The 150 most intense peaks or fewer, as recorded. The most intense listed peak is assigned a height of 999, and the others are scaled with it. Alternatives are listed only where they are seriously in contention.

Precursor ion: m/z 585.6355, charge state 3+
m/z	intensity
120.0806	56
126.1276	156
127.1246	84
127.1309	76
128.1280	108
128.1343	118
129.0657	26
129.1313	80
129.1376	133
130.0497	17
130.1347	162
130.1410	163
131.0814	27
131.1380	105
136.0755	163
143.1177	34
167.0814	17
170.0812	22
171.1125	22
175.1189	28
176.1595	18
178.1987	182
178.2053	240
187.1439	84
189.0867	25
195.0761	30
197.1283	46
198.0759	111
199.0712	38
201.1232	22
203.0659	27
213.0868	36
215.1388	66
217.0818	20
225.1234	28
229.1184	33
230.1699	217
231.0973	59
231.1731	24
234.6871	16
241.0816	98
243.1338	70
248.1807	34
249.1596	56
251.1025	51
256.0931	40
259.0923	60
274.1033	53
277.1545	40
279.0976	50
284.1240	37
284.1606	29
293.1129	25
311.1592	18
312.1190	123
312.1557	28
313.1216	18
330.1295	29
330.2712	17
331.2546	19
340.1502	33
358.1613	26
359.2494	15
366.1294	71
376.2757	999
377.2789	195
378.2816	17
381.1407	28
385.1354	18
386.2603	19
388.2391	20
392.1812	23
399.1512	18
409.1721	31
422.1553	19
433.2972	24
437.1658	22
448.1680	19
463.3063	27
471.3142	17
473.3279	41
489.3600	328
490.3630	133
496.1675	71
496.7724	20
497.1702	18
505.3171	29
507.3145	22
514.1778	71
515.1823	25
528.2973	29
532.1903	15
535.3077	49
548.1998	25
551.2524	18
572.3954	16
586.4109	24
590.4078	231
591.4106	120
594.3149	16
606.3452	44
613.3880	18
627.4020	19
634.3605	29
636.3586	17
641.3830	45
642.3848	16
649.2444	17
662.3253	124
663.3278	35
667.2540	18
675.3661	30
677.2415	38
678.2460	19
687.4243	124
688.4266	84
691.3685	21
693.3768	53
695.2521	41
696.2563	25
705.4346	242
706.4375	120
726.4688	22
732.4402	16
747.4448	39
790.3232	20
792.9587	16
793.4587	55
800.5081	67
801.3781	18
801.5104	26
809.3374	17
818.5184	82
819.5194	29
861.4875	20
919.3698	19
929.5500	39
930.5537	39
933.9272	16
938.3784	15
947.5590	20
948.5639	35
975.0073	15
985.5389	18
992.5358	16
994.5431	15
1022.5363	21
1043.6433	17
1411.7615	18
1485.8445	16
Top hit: EEASDYLELDTIK(+229.16)
Conf.: near certain
Calculated mass: 1753.8825 Da | Intensity explained: 71% | Cleavages seen: 10 of 12 | Species: Mus musculus
Annotation: reporter ion = 126.1276; reporter ion = 127.1246; reporter ion = 127.1309; reporter ion = 128.1280; reporter ion = 128.1343; reporter ion = 129.1313; reporter ion = 129.1376; reporter ion = 130.1347; reporter ion = 130.1410; reporter ion = 131.1380; immonium Y = 136.0755; TI-CO internal = 187.1439; DT-CO internal = 189.0867; TI-H2O internal = 197.1283; DT-H2O internal = 199.0712; LD-CO internal = 201.1232; SD internal = 203.0659; TI internal = 215.1388; DT internal = 217.0818; LE-H2O internal = 225.1234; LD internal = 229.1184; whole tag = 230.1699; a2 = 231.0973; whole tag isotope = 231.1731; b2-H2O = 241.0816; LE internal = 243.1338; YL-CO internal = 249.1596; DY-CO internal = 251.1025; ASD-H2O internal = 256.0931; b2 = 259.0923; ASD internal = 274.1033; YL internal = 277.1545; DY internal = 279.0976; b3-H2O = 312.1190; b3-H2O isotope = 313.1216; b3 = 330.1295; ELD-H2O internal = 340.1502; ELD internal = 358.1613; y1-NH3 = 359.2494; SDY internal = 366.1294; y1 = 376.2757; y1 isotope = 377.2789; y1 2nd isotope = 378.2816; DYL internal = 392.1812; b4-H2O = 399.1512; ASDY internal = 437.1658; y2 = 489.3600; y2 isotope = 490.3630; b5-H2O = 514.1778; b5-H2O isotope = 515.1823; b5 = 532.1903; y3-H2O = 572.3954; y3 = 590.4078; y3 isotope = 591.4106; a6 = 667.2540; b6-H2O = 677.2415; b6-H2O isotope = 678.2460; y4-H2O = 687.4243; y4-H2O isotope = 688.4266; b6 = 695.2521; b6 isotope = 696.2563; y4 = 705.4346; y4 isotope = 706.4375; b7-H2O = 790.3232; y5-H2O = 800.5081; y5-H2O isotope = 801.5104; y5 = 818.5184; y5 isotope = 819.5194; b8-H2O = 919.3698; y6-H2O = 929.5500; y6-H2O isotope = 930.5537; y6 = 947.5590

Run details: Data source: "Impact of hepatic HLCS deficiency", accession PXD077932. This one is from Mus musculus. Sample details: run type: fraction series; material: liver; genotype: Hlcs floxed; time: 24 h fasted; tmt mix: eGFP-injected control and iCre-injected Hlcs liver knockout; fraction: 8. Enzymatic digestion was performed using trypsin. Fragmentation: HCD; instrument: Orbitrap Fusion Lumos.